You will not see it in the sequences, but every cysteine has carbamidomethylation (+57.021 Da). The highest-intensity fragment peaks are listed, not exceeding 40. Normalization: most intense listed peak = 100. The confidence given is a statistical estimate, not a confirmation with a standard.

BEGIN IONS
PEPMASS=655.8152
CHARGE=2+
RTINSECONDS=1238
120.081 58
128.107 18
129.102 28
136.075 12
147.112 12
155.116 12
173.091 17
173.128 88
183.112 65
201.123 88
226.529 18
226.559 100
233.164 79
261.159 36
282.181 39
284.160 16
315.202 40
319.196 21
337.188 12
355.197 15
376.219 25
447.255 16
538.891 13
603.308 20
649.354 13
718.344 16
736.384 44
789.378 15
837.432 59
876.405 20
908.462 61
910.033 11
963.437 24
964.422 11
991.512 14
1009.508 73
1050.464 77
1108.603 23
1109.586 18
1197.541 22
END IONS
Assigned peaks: y1 = 147.112, y3 = 315.202, y6 = 603.308, y7 = 718.344, y8 = 789.378, y9 = 876.405, y10 = 963.437, y11 = 1050.464, y12 = 1197.541, b2 = 261.159, y1-H2O = 129.102, y2-NH3 = 201.123, a2 = 233.164, immonium F = 120.081
Candidate sequences:
- IFSSSADSSNPAK, probability 99%
Modifications: none
Molecular formula: C55H87N15O22
Theoretical neutral mass: 1309.6150 Da
Bond coverage: 9 of 12
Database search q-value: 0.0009
Residues the ladder does not order: S8-N10, P11-A12

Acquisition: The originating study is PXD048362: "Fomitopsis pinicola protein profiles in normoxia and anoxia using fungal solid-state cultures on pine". Sample origin: Fomitopsis pinicola. Protease: trypsin. Measured on Orbitrap Exploris 480.